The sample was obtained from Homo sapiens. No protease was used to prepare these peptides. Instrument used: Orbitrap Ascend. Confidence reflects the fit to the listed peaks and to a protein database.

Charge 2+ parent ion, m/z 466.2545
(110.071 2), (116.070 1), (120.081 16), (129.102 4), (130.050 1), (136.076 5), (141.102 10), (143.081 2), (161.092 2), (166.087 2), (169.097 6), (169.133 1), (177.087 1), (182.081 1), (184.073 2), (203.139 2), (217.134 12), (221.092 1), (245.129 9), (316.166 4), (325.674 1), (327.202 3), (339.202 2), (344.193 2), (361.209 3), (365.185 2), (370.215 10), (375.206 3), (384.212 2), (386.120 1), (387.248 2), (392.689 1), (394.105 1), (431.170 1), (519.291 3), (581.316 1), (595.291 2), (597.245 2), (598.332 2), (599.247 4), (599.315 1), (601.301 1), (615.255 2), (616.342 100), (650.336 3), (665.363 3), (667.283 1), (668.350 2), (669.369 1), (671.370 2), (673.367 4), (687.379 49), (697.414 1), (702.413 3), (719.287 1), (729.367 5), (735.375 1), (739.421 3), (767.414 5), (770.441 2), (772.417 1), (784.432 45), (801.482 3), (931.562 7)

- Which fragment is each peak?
  177.087	y2 +SA
519.291	y5 +VRS
616.342	y6 +P
687.379	y7 +A
344.193	y7++
784.432	y8 +P
245.129	b2 +FP
316.166	b3 +A
598.332	y6-H2O
599.315	y6-NH3
669.369	y7-H2O
217.134	a2
141.102	internal PA-CO
169.097	internal PA
120.081	Imm-F

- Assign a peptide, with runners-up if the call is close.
  FPAPVRSSA 99%